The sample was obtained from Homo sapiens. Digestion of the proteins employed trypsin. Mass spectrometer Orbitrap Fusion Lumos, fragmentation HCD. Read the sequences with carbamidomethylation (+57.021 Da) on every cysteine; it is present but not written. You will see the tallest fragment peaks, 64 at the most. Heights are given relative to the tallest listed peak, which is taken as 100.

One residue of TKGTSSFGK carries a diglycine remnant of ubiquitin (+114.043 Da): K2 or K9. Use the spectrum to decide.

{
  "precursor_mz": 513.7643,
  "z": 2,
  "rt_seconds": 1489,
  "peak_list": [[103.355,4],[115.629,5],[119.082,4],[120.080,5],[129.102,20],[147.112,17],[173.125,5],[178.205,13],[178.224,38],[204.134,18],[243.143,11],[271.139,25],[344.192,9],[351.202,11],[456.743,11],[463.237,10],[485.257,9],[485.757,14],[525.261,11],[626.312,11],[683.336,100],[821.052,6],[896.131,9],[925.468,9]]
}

The modification is assigned to K2: TK[GG]GTSSFGK. A modification at K2 accounts for y1 at 147.112, y2 at 204.134 and y7 at 683.336, whereas one at K9 does not.

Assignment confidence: high, 99%
Peak identities: Imm-F = 120.080 | y1-H2O = 129.102 | y1 = 147.112 | y2 = 204.134 | b2 = 344.192 | y3 = 351.202 | y8^2+ = 463.237 | y5 = 525.261 | y6 = 626.312 | y7 = 683.336 | y8 = 925.468